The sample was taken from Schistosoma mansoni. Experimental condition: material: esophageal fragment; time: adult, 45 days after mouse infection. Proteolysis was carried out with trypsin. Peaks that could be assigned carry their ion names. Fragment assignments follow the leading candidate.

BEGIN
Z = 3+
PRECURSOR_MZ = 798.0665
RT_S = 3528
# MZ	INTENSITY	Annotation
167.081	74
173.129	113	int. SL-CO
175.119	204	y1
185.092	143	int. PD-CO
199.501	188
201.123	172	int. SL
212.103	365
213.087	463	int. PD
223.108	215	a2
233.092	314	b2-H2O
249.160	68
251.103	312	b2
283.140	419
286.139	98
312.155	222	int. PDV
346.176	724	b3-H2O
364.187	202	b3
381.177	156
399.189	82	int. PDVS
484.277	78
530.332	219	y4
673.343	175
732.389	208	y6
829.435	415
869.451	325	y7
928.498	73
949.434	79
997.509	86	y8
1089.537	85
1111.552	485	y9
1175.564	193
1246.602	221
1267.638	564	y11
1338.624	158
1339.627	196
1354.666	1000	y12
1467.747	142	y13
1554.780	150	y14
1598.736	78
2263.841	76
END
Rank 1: YSLYPDVSLSGVNQHSDEILR, near certain
Precursor mass error: +2.9 ppm | Intensity explained: 67% | Bond coverage: 12 of 20 | Taxon: Schistosoma mansoni | Observed mass: 2391.178 Da | Order not fixed by the main ion series: Y1-S2, Y4-V7, G11-V12, S16-D17, E18-L20